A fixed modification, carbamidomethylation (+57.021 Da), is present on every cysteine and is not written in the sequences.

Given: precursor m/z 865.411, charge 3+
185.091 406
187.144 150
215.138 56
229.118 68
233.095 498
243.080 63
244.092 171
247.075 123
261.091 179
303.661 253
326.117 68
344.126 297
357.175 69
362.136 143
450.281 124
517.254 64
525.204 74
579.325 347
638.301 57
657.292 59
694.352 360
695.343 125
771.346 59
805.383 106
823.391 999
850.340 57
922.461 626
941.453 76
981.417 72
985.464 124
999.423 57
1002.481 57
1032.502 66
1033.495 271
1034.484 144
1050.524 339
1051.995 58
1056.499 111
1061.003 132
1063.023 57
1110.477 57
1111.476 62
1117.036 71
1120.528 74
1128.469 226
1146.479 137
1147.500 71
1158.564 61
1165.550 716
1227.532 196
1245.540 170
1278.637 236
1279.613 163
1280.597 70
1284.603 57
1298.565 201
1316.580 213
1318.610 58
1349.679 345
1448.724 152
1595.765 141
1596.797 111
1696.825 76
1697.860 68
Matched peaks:
mz,ion
450.281,y(3)
579.325,y(4)
694.352,y(5)
823.391,y(6)
922.461,y(7)
1050.524,y(8)
1165.550,y(9)
1278.637,y(10)
1349.679,y(11)
1448.724,y(12)
1696.825,y(14)
1117.036,y(19) 2+
261.091,b(2)
362.136,b(3)
999.423,b(9)
1146.479,b(10)
1245.540,b(11)
1316.580,b(12)
805.383,y(6)-H2O
1032.502,y(8)-H2O
1033.495,y(8)-NH3
517.254,y(8)-NH3 2+
1051.995,y(18)-NH3 2+
1158.564,y(20)-H2O 2+
243.080,b(2)-H2O
344.126,b(3)-H2O
981.417,b(9)-H2O
1128.469,b(10)-H2O
1227.532,b(11)-H2O
1298.565,b(12)-H2O
233.095,a(2)
187.144,int TL-CO
215.138,int TL
229.118,int LD
244.092,int DQ
357.175,int LDQ
Match: EMTLNDGHTFVALDQVEDEFKR
Confidence: 99%
Theoretical neutral mass: 2593.2119 Da; Share of listed intensity explained: 73%; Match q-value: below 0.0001; Stretches of unproven order: E1-M2, L4-H8, F20-R22

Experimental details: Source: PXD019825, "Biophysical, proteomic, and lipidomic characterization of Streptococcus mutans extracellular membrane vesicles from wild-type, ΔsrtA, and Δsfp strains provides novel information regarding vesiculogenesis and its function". Sampled organism(s): Streptococcus mutans serotype C. Conditions of this sample: material: cytoplasmic membrane; medium: Terleckyj defined medium; genotype: wild type. Cleaved with trypsin. The mass spectrometer used for acquisition was Q Exactive HF.